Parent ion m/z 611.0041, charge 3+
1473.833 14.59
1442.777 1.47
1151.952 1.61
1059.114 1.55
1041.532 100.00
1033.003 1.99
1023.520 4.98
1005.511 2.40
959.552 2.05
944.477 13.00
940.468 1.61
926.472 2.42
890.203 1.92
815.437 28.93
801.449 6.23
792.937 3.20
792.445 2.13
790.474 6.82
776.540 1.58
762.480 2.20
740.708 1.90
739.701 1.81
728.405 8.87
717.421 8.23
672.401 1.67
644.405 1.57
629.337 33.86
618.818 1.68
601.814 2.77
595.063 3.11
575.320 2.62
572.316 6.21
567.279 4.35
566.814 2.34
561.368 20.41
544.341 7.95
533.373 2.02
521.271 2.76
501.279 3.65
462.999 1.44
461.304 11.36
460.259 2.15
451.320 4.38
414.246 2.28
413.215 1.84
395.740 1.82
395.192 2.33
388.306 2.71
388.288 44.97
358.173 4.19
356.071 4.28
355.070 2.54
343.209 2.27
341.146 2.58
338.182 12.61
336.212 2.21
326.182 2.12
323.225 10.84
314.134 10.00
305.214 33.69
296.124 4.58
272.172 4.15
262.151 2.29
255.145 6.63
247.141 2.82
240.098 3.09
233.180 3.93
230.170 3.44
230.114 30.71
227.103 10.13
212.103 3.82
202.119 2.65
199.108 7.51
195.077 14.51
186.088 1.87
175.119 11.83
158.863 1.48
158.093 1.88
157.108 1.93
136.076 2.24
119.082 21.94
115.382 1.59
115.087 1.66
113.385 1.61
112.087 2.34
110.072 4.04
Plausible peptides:
#1 TQQK(tmtpro)PESVGASAAPR - near certain, 99%
Modified residues: a TMTpro tag on K4 | Theoretical neutral mass: 1829.9920 Da | Intensity explained: 64% | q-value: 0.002 | Observed mass: 1829.990 Da
Ions assigned: 112.087 [imm(R-NH3)] | 157.108 [y1-H2O] | 158.093 [y1-NH3] | 175.119 [y1] | 199.108 [internal PE-CO] | 202.119 [a2] | 212.103 [b2-H2O] | 227.103 [internal PE] | 230.114 [b2] | 255.145 [y2-NH3] | 272.172 [y2] | 296.124 [internal PES-H2O] | 305.214 [intact tag] | 314.134 [internal PES] | 326.182 [y3-NH3] | 341.146 [b3-NH3] | 343.209 [y3] | 358.173 [b3] | 395.740 [b4++] | 414.246 [y4] | 501.279 [y5] | 521.271 [y11++] | 533.373 [internal QK(tmtpro)-CO] | 561.368 [internal QK(tmtpro)] | 572.316 [y6] | 629.337 [y7] | 728.405 [y8] | 762.480 [a4] | 790.474 [b4] | 792.445 [y13-H2O++] | 792.937 [y13-NH3++] | 801.449 [y13++] | 815.437 [y9] | 926.472 [y10-H2O] | 944.477 [y10] | 1023.520 [y11-H2O] | 1041.532 [y11] | 1473.833 [y12]

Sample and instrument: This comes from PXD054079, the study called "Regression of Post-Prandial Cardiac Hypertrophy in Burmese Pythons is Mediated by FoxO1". Species of origin: Python bivittatus. Conditions of this sample: material: heart ventricle tissue; mixed: pooled feeding timepoints (TMT multiplex). The protein sample was treated with trypsin for digestion. The instrument in this experiment was Q Exactive HF-X. Where isotope peaks gave a fragment's charge, it was converted to its singly charged m/z.